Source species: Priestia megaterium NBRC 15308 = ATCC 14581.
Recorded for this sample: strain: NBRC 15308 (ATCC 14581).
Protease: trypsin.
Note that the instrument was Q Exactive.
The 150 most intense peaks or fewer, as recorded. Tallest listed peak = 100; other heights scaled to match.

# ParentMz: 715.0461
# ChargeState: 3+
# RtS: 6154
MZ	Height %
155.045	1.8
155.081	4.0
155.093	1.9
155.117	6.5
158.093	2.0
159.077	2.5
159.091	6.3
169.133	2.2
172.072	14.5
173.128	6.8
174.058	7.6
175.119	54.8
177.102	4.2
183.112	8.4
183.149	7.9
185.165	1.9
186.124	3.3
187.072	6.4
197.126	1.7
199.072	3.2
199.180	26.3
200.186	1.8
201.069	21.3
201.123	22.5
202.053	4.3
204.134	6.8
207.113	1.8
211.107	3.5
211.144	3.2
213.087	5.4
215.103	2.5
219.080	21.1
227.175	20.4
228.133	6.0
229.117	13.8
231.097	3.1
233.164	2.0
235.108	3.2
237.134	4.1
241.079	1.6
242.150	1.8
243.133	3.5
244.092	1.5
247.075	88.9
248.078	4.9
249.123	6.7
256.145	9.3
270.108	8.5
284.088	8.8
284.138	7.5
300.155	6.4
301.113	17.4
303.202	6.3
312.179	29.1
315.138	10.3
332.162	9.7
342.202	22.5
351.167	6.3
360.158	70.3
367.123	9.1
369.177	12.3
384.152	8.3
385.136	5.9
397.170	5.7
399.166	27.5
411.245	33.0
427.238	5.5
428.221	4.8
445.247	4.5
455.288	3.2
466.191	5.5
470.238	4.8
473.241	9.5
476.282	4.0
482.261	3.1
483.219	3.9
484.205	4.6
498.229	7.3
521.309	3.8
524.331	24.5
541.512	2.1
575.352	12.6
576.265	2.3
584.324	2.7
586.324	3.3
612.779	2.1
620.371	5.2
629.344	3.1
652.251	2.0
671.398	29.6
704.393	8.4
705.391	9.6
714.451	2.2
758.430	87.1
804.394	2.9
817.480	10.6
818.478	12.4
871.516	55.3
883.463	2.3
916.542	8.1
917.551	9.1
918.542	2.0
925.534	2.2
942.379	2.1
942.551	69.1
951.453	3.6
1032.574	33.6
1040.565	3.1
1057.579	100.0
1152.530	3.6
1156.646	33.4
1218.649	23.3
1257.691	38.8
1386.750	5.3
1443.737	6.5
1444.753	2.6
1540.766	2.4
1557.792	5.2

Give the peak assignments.
175.119 y1 +R; 312.179 y2 +H; 411.245 y3 +V; 524.331 y4 +I; 671.398 y5 +F; 758.430 y6 +S; 871.516 y7 +L; 942.551 y8 +A; 1057.579 y9 +D; 1156.646 y10 +V; 1257.691 y11 +T; 629.344 y11^2; 1386.750 y12 +E; 1557.792 y14 +NG; 247.075 b2 +MD; 360.158 b3 +I; 473.241 b4 +L; 586.324 b5 +L; 158.093 y1-NH3; 925.534 y8-NH3; 1040.565 y9-NH3; 1540.766 y14-NH3; 219.080 a2; 332.162 a3; 445.247 a4; 159.077 int. GE-CO; 172.072 int. NG; 173.128 int. TV-CO; 183.112 int. TV-H2O; 187.072 int. GE; 199.180 int. IL-CO; 201.123 int. TV; 207.113 int. SF-CO; 213.087 int. ET-H2O; 215.103 int. VD; 227.175 int. IL; 228.133 int. LN; 229.117 int. DI; 231.097 int. ET; 235.108 int. SF; 237.134 int. VH; 300.155 int. DAL; 301.113 int. NGE; 342.202 int. DIL; 455.288 int. DILL; 200.186 int. IL-CO M+1; 248.078 b2 M+1

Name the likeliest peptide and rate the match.
MDILLNGETVDALSFIVHR 99%
Likely interfering peptide: IPWDVLEVISTR, charge 2, m/z 714.40; its peaks: 211.144 b2; 476.282 y4; 575.352 y5; 704.393 y6; 817.480 y7; 916.542 y8